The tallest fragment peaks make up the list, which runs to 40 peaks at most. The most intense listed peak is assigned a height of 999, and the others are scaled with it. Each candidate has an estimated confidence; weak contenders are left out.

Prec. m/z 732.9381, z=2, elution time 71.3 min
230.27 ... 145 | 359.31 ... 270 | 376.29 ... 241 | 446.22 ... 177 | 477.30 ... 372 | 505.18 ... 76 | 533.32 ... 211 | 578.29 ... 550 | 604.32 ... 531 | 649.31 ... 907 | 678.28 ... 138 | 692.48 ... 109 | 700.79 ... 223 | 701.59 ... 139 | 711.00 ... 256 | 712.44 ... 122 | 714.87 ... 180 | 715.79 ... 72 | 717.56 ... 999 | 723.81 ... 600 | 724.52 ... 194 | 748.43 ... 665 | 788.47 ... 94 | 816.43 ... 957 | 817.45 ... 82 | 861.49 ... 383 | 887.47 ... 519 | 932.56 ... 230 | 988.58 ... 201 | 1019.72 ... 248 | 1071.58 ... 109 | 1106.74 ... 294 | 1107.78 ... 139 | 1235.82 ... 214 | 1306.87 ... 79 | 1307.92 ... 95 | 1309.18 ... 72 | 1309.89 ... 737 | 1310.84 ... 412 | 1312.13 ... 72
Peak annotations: 376.29 -> y1 | 477.30 -> y2 | 578.29 -> y3 | 649.31 -> y4 | 748.43 -> y5 | 861.49 -> y6 | 932.56 -> y7 | 1019.72 -> y8 | 1106.74 -> y9 | 446.22 -> b2 | 533.32 -> b3 | 604.32 -> b4 | 717.56 -> b5 | 816.43 -> b6 | 887.47 -> b7 | 988.58 -> b8 | 1071.58 -> b9-H2O | 505.18 -> a3 | 788.47 -> a6 | 359.31 -> b1 or y1-NH3 | 723.81 -> p-H2O^2 | 817.45 -> b6 isotope | 1107.78 -> y9 isotope
Suggested sequence: (+229.16)-ESSALVATTK(+229.16), probability 99%
Formula: C58[13C]8H115N13[15N]2O21 | Theoretical neutral mass: 1463.8601 Da | Mass error: +1.1 ppm | Share of listed intensity explained: 73% | Bonds covered: 9 of 9 | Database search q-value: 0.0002 | From protein: RING finger protein (PAPYR_6009, A0ABQ8UGF1) | Taxon: Paratrimastix pyriformis | Measured neutral mass: 1463.862 Da

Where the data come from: The sample is from Paratrimastix pyriformis. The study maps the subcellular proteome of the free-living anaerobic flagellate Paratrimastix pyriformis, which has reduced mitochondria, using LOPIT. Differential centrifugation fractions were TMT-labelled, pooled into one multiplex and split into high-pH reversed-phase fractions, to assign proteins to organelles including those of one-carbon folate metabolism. Protein digestion was performed with trypsin. MS/MS on Orbitrap Fusion, fragmentation by CID. Low-resolution MS/MS; allow 0.5 m/z on fragment masses.